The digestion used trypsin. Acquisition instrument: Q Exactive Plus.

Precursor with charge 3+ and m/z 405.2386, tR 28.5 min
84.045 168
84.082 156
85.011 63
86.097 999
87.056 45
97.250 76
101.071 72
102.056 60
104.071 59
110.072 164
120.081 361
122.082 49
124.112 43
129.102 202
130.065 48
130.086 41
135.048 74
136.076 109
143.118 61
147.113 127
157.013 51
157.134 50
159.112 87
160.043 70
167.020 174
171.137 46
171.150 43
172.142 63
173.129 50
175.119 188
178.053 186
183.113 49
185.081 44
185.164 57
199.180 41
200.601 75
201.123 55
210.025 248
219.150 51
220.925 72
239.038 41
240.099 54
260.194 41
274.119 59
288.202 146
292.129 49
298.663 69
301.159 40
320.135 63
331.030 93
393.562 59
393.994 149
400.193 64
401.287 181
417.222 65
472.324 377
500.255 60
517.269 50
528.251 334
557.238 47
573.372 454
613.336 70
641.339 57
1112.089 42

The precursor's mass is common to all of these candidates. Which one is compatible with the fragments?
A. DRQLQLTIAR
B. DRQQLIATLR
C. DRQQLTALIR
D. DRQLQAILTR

DRQQLTALIR, listed as C.

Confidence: 99%
Identified fragments: y1+ at 175.119 | y2+ at 288.202 | y3+ at 401.287 | y4+ at 472.324 | y5+ at 573.372 | b3+ at 400.193 | b3++ at 200.601 | b4+ at 528.251 | b5+ at 641.339 | a4+ at 500.255 | immonium Q-NH3 at 84.045 | immonium L/I at 86.097 | immonium Q at 101.071